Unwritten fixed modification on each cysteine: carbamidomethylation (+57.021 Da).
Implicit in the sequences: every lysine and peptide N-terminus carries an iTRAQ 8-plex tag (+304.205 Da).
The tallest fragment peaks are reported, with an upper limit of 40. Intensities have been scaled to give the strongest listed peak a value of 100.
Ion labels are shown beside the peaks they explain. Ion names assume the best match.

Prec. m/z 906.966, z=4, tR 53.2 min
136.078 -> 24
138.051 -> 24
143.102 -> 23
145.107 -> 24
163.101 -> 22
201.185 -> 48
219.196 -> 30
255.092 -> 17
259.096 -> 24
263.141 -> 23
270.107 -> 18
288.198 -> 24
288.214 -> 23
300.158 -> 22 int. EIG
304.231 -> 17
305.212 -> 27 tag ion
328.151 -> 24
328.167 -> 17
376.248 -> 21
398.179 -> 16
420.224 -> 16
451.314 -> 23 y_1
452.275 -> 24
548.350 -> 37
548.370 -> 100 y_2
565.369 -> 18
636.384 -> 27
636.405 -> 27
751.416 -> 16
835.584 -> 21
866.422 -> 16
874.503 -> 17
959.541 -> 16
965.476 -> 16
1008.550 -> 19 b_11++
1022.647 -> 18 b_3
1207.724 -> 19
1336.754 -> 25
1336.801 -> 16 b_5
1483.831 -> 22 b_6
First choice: KVWWQFFGDNVGETVEIGNFDPK - 90%
Elemental formula: C149[13C]21H250N39[15N]3O45
Intensity explained: 26%
Backbone bonds with an ion: 6 of 22
From protein: monodehydroascorbate reductase (NADH) (Ahy_A03g012685, A0A445DTX5)
Taxon: Arachis hypogaea
Neutral mass: 3623.835 Da
Order not shown by the fragments: K1-W3, W4-Q5, F7-V11, G12-D21

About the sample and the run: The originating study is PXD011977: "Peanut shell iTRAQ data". Sampled organism(s): Arachis hypogaea. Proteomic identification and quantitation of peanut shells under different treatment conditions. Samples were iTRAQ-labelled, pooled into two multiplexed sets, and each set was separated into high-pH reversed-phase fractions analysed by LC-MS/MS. Sample conditions: run type: fraction series; material: shell; extract: high-pH reversed-phase peptide fraction; itraq channels: mixed treatment conditions. Digestion protease: trypsin. Instrument: TripleTOF 5600.